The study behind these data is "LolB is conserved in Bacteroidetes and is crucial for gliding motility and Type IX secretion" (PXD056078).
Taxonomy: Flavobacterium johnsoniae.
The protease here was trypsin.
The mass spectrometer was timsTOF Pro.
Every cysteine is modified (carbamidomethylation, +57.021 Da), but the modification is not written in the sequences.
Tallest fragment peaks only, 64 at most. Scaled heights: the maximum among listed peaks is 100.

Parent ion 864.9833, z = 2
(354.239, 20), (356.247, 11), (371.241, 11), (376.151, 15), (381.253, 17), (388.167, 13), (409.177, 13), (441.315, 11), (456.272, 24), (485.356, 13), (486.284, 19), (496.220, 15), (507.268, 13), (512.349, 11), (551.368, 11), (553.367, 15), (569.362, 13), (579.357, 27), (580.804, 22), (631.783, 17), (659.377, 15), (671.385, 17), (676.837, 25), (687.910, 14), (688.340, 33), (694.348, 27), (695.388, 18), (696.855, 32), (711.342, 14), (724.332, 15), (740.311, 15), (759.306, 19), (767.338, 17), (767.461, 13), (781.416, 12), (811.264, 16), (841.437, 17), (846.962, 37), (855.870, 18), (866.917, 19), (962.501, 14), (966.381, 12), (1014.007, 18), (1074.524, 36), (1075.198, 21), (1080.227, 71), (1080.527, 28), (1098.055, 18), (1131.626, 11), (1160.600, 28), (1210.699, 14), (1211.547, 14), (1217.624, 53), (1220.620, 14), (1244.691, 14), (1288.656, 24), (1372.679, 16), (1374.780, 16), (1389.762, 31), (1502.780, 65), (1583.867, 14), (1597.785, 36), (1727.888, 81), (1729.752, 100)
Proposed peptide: ILITAGPTYEAIDPVR [90%]
Modified residues: none
Explained intensity: 20%
From protein: Coenzyme A biosynthesis bifunctional protein CoaBC (coaBC, A0A1M5MB03)
Residues: 194-209
Taxon: Flavobacterium johnsoniae
Neutral mass: 1727.952 Da
Matched peaks:
1502.780 y14
1217.624 y11
1160.600 y10
1288.656 y12
580.804 y10++
1372.679 y13-NH3
962.501 y8
569.362 b6
767.461 b8
781.416 y7-H2O
512.349 b5
441.315 b4
371.241 y3